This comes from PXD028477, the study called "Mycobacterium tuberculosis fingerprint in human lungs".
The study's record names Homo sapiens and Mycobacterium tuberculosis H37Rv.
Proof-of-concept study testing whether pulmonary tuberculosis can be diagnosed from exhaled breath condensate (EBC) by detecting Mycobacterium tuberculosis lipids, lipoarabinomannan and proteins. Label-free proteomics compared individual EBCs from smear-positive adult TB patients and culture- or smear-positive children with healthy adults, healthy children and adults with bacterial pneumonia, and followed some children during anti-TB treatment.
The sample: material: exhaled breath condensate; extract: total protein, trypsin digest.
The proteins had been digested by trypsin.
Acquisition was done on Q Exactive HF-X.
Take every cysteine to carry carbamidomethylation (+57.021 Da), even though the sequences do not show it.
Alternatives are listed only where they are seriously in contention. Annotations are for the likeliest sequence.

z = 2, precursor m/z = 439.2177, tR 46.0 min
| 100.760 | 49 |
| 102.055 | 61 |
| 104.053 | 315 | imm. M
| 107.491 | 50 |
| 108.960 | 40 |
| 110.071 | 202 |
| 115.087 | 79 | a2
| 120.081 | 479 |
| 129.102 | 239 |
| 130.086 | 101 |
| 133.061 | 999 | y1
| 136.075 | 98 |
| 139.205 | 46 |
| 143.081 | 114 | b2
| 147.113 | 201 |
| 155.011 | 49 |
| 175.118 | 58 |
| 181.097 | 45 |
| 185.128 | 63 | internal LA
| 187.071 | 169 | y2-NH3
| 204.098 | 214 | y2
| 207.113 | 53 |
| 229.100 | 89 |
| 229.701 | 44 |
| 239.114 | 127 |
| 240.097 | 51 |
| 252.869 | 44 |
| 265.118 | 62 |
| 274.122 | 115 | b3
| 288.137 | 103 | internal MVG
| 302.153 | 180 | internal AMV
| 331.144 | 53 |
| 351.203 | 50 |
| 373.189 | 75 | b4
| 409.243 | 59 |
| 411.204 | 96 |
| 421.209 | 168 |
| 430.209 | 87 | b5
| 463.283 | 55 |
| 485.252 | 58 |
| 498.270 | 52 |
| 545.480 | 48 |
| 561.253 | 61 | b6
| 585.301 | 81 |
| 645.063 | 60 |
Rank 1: AAMVGMLAN (near certain)
Calculated monoisotopic mass: 876.4197 Da
Intensity explained: 46%
Cleavages seen: 7 of 8
From protein: Angiotensinogen (AGT, P01019)
Measured neutral mass: 876.421 Da
Termini: one end was not made by the enzyme